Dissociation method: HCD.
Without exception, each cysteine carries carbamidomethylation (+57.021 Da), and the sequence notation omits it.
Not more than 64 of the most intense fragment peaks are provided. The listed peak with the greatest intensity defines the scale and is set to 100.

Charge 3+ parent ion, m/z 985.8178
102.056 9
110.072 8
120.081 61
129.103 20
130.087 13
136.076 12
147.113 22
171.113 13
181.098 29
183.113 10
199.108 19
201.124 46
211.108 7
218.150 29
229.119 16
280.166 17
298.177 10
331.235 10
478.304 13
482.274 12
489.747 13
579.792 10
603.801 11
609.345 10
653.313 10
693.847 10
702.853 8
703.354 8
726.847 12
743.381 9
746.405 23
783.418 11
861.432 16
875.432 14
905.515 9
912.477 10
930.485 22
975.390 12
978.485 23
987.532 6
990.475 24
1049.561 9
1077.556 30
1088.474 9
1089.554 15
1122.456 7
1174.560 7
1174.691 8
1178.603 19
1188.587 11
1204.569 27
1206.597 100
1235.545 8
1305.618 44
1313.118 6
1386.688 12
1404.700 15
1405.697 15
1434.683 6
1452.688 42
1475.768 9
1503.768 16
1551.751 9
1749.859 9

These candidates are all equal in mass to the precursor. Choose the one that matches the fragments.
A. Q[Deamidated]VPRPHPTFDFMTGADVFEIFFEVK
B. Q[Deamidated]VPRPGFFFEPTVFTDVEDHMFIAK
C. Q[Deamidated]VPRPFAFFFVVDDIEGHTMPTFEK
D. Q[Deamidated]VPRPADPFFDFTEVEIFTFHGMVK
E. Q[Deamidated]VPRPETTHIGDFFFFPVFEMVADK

Choice B, Q[Deamidated]VPRPGFFFEPTVFTDVEDHMFIAK. b and y ions matched: 3 for A, 27 for B, 4 for C, 3 for D and 3 for E.

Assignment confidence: 0.99
Interpreted peaks:
y1	147.11
y2	218.15
y3	331.24
y4	478.30
y5	609.35
y6	746.41
y7	861.43
y8	990.48
y10	1204.57
y11	1305.62
y11++	653.31
y12	1452.69
y12++	726.85
y13	1551.75
y15	1749.86
y15++	875.43
b2	229.12
b4	482.27
b7	783.42
b8	930.49
b9	1077.56
b10	1206.60
b10++	603.80
b12	1404.70
b12++	702.85
b13	1503.77
b22++	1313.12
y1-H2O	129.10
y1-NH3	130.09
y12-H2O	1434.68
b2-H2O	211.11
b8-H2O	912.48
b10-H2O	1188.59
b12-H2O	1386.69
b12-H2O++	693.85
b13-H2O++	743.38
a1	102.06
a2	201.12
a3	298.18
a9	1049.56
a10	1178.60
a13	1475.77
internal-PT-CO	171.11
internal-PT-H2O	181.10
internal-PT	199.11
imm H	110.07
imm F	120.08
b12++ 13C	703.35
b12 13C	1405.70